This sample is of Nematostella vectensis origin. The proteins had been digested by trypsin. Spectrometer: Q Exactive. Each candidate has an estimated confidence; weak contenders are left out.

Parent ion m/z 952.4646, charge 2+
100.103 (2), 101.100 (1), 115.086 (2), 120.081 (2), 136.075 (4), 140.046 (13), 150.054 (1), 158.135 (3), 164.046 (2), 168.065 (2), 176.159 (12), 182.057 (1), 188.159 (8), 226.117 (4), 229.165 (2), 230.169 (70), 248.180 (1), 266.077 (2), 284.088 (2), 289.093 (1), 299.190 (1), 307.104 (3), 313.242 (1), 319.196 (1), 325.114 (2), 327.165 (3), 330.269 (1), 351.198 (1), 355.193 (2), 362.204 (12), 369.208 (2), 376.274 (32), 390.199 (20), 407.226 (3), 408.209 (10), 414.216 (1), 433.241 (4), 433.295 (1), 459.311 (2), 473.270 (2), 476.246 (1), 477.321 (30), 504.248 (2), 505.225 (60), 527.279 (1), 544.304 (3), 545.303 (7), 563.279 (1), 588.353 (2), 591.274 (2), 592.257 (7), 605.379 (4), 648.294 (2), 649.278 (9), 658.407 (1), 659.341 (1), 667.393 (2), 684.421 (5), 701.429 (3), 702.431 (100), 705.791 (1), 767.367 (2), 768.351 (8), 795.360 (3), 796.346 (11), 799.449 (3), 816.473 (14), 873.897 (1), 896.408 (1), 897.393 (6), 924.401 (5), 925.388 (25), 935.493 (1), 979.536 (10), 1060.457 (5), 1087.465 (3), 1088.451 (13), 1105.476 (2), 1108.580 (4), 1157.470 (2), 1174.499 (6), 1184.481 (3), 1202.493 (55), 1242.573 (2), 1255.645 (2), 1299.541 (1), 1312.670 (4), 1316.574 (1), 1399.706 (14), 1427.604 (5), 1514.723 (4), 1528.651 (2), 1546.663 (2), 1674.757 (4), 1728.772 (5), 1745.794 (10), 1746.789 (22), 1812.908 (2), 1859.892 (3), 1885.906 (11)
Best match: (tmt)-C(cam)N(deam)SGFEYNPQTK(tmt)
Posterior probability: 99%
Modified residues: a TMT 6/10/11-plex tag on the N-terminus, carbamidomethylation on C1, deamidation on N2 and a TMT 6/10/11-plex tag on K12 | Molecular formula: C77[13C]8H128N18[15N]2O27S | Intensity explained: 73% | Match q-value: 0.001 | Protein match: EGF-like domain-containing protein (NEMVEDRAFT_v1g18668, A7SBZ2) | Residues: 26-37 | Species: Nematostella vectensis | Observed mass: 1902.915 Da | Order taken from the database: none
Peak identities:
702.431,y4
230.169,intact tag
505.225,b2
1202.493,b8
376.274,y1
477.321,y2
925.388,b6
390.199,b1
1399.706,y10
816.473,y5
1088.451,b7
362.204,a1
796.346,b5
979.536,y6
649.278,b4
768.351,a5
592.257,b3
897.393,a6
1174.499,a8
1427.604,b10
684.421,y4-H2O
1060.457,a7
226.117,internal PQ
136.075,Imm-Y
1108.580,y7
1514.723,y11
605.379,y3
1312.670,y9
799.449,y5-NH3
1184.481,b8-H2O
327.165,internal PQT
120.081,Imm-F
459.311,y2-H2O
588.353,y3-NH3
1255.645,y8
1528.651,b11
1299.541,b9